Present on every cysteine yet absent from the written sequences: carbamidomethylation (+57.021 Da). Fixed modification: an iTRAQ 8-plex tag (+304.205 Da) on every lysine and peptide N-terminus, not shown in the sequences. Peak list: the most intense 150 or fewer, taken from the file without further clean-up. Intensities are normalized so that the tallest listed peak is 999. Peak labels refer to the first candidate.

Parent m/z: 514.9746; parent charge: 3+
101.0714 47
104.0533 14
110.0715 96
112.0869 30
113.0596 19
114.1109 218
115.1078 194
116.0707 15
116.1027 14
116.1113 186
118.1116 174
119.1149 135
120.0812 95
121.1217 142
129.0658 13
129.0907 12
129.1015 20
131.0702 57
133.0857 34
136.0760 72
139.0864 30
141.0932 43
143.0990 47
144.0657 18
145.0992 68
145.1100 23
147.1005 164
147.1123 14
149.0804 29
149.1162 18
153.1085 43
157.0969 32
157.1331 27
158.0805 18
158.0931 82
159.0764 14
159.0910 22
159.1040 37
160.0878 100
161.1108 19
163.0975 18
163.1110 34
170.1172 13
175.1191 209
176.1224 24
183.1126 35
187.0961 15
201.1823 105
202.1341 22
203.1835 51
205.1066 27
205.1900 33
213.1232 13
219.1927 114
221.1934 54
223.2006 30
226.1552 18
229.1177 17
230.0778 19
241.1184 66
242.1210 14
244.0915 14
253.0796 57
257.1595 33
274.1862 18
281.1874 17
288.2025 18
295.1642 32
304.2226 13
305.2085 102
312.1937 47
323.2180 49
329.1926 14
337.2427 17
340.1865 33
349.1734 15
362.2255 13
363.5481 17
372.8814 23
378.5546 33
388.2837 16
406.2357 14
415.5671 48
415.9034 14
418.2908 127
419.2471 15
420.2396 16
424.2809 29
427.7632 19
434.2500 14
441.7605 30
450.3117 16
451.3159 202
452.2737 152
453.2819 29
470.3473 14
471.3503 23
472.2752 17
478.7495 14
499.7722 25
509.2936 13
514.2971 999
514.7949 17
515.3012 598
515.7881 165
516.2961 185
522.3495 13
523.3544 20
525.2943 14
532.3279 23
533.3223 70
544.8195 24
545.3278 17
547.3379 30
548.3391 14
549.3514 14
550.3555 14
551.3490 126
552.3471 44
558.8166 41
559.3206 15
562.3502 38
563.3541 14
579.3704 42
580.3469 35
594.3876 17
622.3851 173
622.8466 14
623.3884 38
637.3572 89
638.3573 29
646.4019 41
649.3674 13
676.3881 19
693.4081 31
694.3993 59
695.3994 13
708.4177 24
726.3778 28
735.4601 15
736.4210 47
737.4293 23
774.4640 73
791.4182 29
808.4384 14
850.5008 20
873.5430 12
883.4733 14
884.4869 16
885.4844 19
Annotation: 451.3159 [y1], 579.3704 [y2], 693.4081 [y3], 808.4384 [y4], 452.2737 [b1], 551.3490 [b2], 622.3851 [b3], 735.4601 [b4], 850.5008 [b5], 562.3502 [y2-NH3], 676.3881 [y3-NH3], 791.4182 [y4-NH3], 424.2809 [a1], 523.3544 [a2], 594.3876 [a3], 509.2936 [precursor-NH3+++], 101.0714 [imm. Q], 305.2085 [intact tag], 114.1109 [reporter], 115.1078 [reporter], 116.1027 [reporter], 116.1113 [reporter], 118.1116 [reporter], 119.1149 [reporter], 121.1217 [reporter], 552.3471 [b2 isotope], 563.3541 [y2-NH3 isotope], 623.3884 [b3 isotope]
Call: FVAIDNQK [very high]
Molecular formula: C56[13C]14H115N17[15N]2O19
Calculated mass: 1541.9027 Da
Share of listed intensity explained: 27%
Bonds covered: 7 of 7
Protein's organism: Penaeus vannamei
Residues whose order the peaks leave open: none

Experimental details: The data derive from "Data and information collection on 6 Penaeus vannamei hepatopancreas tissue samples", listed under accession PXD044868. The biological material was derived from Penaeus vannamei. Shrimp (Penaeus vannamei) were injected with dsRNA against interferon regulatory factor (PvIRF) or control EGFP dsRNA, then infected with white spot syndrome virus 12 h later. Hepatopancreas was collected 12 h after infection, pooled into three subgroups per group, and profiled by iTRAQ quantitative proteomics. Recorded for this sample: material: hepatopancreas; treatment: white spot syndrome virus infection; time: 12 h post infection. The peptides result from digestion with trypsin. MS used: Q Exactive HF.